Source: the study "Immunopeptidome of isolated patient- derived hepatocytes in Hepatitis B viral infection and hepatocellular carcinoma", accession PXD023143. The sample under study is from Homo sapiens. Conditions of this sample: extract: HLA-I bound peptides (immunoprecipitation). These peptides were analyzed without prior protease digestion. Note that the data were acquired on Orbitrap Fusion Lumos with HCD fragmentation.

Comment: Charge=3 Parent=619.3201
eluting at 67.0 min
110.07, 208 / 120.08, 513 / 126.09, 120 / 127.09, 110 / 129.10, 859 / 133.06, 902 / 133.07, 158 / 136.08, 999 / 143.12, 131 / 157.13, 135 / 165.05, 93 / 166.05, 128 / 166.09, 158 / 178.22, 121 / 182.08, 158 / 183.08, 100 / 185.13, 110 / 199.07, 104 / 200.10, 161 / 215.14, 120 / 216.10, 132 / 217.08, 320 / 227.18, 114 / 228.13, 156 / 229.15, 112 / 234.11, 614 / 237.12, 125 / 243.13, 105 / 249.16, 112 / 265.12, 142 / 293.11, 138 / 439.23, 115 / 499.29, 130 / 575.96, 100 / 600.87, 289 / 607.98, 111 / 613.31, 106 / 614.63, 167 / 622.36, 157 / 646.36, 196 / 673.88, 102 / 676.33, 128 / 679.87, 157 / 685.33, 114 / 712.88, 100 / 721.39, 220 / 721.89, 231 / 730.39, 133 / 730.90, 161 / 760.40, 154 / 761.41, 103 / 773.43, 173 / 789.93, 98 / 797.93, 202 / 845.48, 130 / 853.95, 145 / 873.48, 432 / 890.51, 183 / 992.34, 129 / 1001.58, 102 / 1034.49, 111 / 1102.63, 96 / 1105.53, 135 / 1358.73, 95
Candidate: KGLEAFGGLKLEDTYTN (confidence 0.99)
Modified residues: none
Chemical formula: C83H130N20O28
Theoretical neutral mass: 1854.9363 Da
Precursor error: +1.1 ppm
Explained intensity: 52%
Bonds covered: 10 of 16
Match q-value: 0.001
Source protein: Hydroxymethylglutaryl-CoA synthase, mitochondrial (HMGCS2, P54868)
Position in protein: 333-349
Measured neutral mass: 1854.938 Da
Residues the ladder does not order: K1-A5, L11-E12
Peaks accounted for: {"136.08": "Y immonium", "133.06": "y1", "234.11": "y2", "120.08": "F immonium", "873.48": "b9", "217.08": "y2-17", "721.89": "b14-18^2+ isotope", "721.39": "b14-18^2+", "646.36": "b6", "730.90": "b14^2+ isotope", "622.36": "b12^2+", "679.87": "b13^2+", "228.13": "internal GGL", "760.40": "b8", "265.12": "internal TY", "730.39": "b14^2+", "216.10": "y2-18", "845.48": "a9", "499.29": "b5", "237.12": "internal TY-28", "215.14": "internal LE-28", "613.31": "precursor-18^3+", "243.13": "internal LE", "1001.58": "b10", "1358.73": "b13"}